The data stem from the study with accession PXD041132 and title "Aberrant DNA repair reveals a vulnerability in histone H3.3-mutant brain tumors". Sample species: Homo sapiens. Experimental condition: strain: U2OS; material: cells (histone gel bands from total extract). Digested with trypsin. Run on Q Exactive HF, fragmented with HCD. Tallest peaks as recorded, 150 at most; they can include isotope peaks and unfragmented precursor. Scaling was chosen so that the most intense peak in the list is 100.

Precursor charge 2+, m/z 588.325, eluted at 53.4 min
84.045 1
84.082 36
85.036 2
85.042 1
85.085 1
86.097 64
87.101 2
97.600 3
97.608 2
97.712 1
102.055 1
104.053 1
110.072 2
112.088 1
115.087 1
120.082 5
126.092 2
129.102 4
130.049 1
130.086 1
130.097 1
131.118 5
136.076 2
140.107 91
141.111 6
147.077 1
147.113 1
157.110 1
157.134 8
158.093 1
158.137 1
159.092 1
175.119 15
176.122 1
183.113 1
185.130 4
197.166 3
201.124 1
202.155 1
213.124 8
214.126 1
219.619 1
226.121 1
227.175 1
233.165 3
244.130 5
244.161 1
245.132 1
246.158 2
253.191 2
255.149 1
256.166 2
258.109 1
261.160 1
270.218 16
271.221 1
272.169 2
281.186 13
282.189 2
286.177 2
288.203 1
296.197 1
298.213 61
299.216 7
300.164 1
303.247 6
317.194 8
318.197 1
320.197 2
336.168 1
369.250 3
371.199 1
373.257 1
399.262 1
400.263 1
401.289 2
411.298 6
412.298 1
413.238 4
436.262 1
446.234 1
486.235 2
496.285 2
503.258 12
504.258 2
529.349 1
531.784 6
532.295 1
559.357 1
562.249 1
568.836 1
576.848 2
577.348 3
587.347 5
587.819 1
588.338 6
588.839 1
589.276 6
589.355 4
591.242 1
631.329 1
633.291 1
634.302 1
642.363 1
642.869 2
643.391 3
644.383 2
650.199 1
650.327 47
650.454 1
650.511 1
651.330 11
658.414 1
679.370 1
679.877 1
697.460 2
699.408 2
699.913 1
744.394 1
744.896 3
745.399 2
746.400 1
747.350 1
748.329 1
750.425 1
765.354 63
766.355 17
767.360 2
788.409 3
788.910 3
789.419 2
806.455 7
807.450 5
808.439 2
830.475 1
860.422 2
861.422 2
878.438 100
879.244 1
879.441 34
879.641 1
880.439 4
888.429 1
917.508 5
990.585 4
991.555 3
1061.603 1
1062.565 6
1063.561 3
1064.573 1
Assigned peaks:
175.119 y1+ +R
246.158 y2+ +A
317.194 y3+ +A
446.234 y4+ +E
503.258 y5+ +G
650.327 y6+ +F
765.354 y7+ +D
878.438 y8+ +I
1062.565 y9+ +K(+56.03)
531.784 y9++
298.213 b2+ +LK(+56.03)
411.298 b3+ +I
157.110 y1-H2O+
158.093 y1-NH3+
300.164 y3-NH3+
486.235 y5-NH3+
747.350 y7-H2O+
748.329 y7-NH3+
860.422 y8-H2O+
281.186 b2-NH3+
270.218 a2+
258.109 internal GEA
413.238 internal K(+56.03)ID
84.045 E-H2O immonium
86.097 L/I immonium
102.055 E immonium
112.088 R-NH3 immonium
120.082 F immonium
87.101 L/I immonium 13C
176.122 y1+ 13C
271.221 a2+ 13C
282.189 b2-NH3+ 13C
299.216 b2+ 13C
318.197 y3+ 13C
412.298 b3+ 13C
504.258 y5+ 13C
651.330 y6+ 13C
766.355 y7+ 13C
767.360 y7+ 13C2
861.422 y8-H2O+ 13C
879.441 y8+ 13C
880.439 y8+ 13C2
1063.561 y9+ 13C
1064.573 y9+ 13C2
Putative IDs:
1. LK(+56.03)IDFGEAAR (prob. 0.90)
Mods: propionylation on K2 | Elemental formula: C53H86N14O16 | Intensity explained: 61% | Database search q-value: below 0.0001 | Measured neutral mass: 1174.635 Da | Residues whose order the peaks leave open: none